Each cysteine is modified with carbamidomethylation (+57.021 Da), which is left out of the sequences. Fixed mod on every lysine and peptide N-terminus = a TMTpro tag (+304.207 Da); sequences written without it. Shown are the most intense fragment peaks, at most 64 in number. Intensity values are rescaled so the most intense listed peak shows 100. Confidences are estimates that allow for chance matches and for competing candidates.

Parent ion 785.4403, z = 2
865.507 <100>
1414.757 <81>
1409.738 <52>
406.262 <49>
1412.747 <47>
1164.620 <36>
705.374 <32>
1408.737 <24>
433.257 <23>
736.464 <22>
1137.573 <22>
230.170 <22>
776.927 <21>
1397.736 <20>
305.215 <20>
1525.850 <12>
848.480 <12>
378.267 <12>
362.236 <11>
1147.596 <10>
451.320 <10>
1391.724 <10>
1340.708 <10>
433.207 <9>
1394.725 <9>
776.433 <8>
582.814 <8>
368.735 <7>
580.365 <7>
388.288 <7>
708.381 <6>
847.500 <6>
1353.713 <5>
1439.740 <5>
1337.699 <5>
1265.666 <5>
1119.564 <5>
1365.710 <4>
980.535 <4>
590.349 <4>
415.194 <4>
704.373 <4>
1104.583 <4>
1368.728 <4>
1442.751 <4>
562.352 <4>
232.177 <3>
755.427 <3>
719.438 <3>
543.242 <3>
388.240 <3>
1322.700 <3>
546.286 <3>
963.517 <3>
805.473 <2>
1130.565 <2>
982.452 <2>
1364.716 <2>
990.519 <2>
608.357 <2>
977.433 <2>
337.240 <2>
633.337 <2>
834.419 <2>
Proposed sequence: TPSDEREK - very high, 99%
Modified residues: only the fixed ones; Chemical formula: C54[13C]14H114N14[15N]4O23; Calculated monoisotopic mass: 1568.8655 Da; Mass error: +0.3 ppm; Matched intensity: 49%; Bonds covered: 6 of 7; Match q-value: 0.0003; From protein: Phosphatase and actin regulator 4 (PHACTR4, Q8IZ21); Species: Homo sapiens; Precursor neutral mass: 1568.866 Da; Residues whose order the peaks leave open: P2-S3
Fragment matches:
ion	m/z
y1	451.32
y2	580.37
y3	736.46
y4	865.51
y4²⁺	433.26
y5	980.54
y7	1164.62
y7²⁺	582.81
b1	406.26
b3	590.35
b4	705.37
b5	834.42
b6	990.52
b7	1119.56
y3-NH3	719.44
y4-H2O	847.50
y4-NH3	848.48
y5-NH3	963.52
y7-NH3	1147.60
a1	378.27
a3	562.35
precursor-H2O²⁺	776.43
precursor-NH3²⁺	776.93
int ERE	415.19
cleaved tag	305.22

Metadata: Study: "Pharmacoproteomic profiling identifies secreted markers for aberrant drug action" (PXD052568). The sample was sourced from Homo sapiens. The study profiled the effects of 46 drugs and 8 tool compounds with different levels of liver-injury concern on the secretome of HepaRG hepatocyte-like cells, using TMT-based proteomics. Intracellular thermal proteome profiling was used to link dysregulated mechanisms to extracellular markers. Sample details: strain: HepaRG. The proteins were cleaved with trypsin.